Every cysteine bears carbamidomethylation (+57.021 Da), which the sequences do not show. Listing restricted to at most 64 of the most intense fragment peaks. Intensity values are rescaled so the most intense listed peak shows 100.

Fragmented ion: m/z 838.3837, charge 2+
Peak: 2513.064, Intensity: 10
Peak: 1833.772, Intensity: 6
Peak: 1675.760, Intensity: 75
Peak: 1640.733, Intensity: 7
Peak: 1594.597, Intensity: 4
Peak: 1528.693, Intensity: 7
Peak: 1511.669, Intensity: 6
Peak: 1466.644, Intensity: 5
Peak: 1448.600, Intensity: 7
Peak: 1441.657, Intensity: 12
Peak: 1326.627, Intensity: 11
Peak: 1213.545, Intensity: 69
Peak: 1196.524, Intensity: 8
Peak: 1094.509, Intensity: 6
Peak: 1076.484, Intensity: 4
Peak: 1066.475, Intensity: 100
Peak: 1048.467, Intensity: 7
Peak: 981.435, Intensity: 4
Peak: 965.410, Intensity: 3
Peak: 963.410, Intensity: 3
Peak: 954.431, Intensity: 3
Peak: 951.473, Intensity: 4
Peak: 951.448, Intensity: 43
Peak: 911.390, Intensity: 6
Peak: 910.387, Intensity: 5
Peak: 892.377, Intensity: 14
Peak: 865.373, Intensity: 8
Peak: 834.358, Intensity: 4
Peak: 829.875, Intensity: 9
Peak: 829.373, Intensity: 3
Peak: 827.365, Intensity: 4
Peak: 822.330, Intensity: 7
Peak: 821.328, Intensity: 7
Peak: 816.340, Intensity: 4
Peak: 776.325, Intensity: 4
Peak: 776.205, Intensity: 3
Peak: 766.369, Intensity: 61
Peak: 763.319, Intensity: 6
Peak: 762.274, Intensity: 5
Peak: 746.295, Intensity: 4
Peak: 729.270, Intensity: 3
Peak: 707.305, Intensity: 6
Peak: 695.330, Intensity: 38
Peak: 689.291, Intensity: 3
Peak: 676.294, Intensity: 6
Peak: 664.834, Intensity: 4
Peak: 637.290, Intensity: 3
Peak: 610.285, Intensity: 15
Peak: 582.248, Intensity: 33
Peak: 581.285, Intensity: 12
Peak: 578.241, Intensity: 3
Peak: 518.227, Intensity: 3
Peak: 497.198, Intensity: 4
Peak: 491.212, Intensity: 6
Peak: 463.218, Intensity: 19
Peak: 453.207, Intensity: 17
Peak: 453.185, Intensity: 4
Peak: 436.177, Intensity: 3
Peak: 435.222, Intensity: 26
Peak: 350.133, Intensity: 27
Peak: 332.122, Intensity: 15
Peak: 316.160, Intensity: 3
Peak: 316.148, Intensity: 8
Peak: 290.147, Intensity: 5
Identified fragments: [(290.147, "y2 +DR"), (453.207, "y3 +Y"), (582.248, "y4 +E"), (695.330, "y5 +L"), (766.369, "y6 +A"), (951.448, "y8 +NA"), (1066.475, "y9 +D"), (1213.545, "y10 +F"), (1326.627, "y11 +L"), (1441.657, "y12 +D"), (1528.693, "y13 +S"), (350.133, "b3 +FSD"), (463.218, "b4 +L"), (610.285, "b5 +F"), (910.387, "b8 +DNA"), (981.435, "b9 +A"), (1094.509, "b10 +L"), (436.177, "y3-NH3"), (1048.467, "y9-H2O"), (1196.524, "y10-NH3"), (1511.669, "y13-NH3"), (332.122, "b3-H2O"), (707.305, "b6-H2O"), (822.330, "b7-NH3"), (892.377, "b8-H2O"), (963.410, "b9-H2O"), (435.222, "a4"), (829.373, "precursor-H2O 2+"), (829.875, "precursor-NH3 2+"), (1675.760, "precursor"), (316.148, "int. SDL"), (491.212, "int. DLFD")]
Best candidate: FSDLFDNAALEYDR (confident, 99%)
Mods: none
Error: +0.2 ppm
Intensity explained: 81%
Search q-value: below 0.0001
Measured neutral mass: 1674.753 Da
Order taken from the database: N7-A8, D13-R14

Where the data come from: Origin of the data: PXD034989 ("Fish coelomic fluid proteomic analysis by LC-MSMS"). The proteins were cleaved with trypsin. The mass spectrometer was timsTOF Pro.